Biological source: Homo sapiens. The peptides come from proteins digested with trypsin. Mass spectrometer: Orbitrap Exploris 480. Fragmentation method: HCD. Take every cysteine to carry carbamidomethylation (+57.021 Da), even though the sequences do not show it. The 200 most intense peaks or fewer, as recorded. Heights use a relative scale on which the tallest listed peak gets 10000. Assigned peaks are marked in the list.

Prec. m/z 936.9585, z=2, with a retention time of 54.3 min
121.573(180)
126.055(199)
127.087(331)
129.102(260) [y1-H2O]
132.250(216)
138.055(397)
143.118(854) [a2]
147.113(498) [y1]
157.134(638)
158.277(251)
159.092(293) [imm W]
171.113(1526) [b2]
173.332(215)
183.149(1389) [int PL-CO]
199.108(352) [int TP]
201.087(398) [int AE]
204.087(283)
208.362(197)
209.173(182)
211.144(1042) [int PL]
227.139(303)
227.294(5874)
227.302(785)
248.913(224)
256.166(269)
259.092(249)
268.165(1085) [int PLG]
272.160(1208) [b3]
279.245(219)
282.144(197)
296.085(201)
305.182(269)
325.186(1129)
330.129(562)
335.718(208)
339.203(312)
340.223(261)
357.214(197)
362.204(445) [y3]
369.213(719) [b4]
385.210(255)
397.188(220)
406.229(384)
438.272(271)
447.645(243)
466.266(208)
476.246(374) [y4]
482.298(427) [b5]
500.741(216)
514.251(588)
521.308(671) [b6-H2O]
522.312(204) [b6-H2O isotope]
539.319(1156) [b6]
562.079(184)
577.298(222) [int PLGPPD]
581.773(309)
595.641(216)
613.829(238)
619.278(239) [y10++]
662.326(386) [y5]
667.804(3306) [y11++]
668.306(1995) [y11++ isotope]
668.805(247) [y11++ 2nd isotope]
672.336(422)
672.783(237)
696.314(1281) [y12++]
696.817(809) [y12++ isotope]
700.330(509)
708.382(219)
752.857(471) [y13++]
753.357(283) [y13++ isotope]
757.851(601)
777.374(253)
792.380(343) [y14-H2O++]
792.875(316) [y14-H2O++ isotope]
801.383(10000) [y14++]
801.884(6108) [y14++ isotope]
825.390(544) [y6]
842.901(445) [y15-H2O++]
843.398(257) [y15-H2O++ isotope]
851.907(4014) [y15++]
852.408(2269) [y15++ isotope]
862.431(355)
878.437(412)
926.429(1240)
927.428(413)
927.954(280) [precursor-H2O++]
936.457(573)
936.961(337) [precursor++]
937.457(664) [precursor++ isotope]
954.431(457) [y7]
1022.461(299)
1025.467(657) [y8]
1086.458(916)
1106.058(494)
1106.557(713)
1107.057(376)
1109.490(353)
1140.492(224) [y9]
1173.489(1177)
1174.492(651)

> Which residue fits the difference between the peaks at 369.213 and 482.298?
The gap amounts to 113.085; the matching residue is leucine or isoleucine (L/I) at residue mass 113.084.

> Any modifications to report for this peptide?
No, none.

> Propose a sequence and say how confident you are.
{"AVTPLGPPDAEYWNSQK": "very strong"}

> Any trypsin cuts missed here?
No missed cleavages.

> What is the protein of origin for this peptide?
HLA class II histocompatibility antigen, DQ beta 1 chain (HLA-DQB1, P01920), residues 81 to 97.

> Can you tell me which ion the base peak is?
Assignment for m/z 801.383: y14++, i.e. the last 14 residues (PLGPPDAEYWNSQK), charge 2+.